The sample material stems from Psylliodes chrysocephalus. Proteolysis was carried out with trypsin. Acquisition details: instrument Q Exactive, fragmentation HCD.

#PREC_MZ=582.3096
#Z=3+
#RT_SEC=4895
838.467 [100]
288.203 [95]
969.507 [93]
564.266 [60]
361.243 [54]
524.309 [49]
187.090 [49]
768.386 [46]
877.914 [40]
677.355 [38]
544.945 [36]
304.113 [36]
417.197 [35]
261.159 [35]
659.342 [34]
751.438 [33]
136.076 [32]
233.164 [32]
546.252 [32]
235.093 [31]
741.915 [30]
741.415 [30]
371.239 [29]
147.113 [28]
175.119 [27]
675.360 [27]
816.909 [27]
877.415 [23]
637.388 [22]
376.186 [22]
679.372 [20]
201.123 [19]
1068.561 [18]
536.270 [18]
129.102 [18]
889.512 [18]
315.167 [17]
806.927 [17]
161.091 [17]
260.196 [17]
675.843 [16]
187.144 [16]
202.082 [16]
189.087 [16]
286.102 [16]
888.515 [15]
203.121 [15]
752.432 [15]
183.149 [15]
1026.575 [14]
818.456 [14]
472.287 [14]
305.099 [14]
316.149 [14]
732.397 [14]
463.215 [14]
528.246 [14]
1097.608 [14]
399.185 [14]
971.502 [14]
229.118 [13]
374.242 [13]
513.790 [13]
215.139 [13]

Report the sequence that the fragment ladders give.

The precursor's neutral mass is 1743.907 Da, given m/z 582.3096 and charge 3+.

The y-ion series, read from the C-terminus, with a start of 19.018 (water plus a proton):
y1 147.113: +128.095 = K
y2 260.196: +113.083 = L/I
y3 361.243: +101.047 = T
y4 524.309: +163.066 = Y
y5 637.388: +113.079 = L/I
y6 751.438: +114.050 = N
y7 838.467: +87.029 = S
y8 969.507: +131.040 = M
y9 1068.561: +99.054 = V
Final y -> MH+: 676.35 = an unassigned stretch

We read the b series from the N-terminus, starting from a proton (1.007):
b2 189.087: +188.080 = perhaps G + M, or S + T (order unknown)
b3 304.113: +115.026 = D
b4 417.197: +113.084 = L/I
b5 564.266: +147.069 = F
b6 677.355: +113.089 = L/I

Partial sequence: <188.080>DLFLVMSNLYTLK. L is written for L/I.

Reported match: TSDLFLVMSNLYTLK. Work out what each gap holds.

TS weighs 188.080, for the gap of 188.080.
Calculated mass 1743.912 Da; observed 1743.907 Da.

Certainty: 0.99
Fragment assignments: 147.113 is y1, 260.196 is y2, 361.243 is y3, 524.309 is y4, 637.388 is y5, 751.438 is y6, 838.467 is y7, 969.507 is y8, 1068.561 is y9, 189.087 is b2, 304.113 is b3, 417.197 is b4, 564.266 is b5, 677.355 is b6, 129.102 is y1-H2O, 286.102 is b3-H2O, 399.185 is b4-H2O, 546.252 is b5-H2O, 659.342 is b6-H2O, 161.091 is a2, 536.270 is a5, 187.144 is int. TL-CO, 201.123 is int. DL-CO, 202.082 is int. SN, 215.139 is int. TL, 229.118 is int. DL, 233.164 is int. LF-CO, 261.159 is int. LF, 315.167 is int. SNL, 316.149 is int. SDL, 374.242 is int. LFL, 376.186 is int. DLF, 463.215 is int. SDLF, 136.076 is Y immonium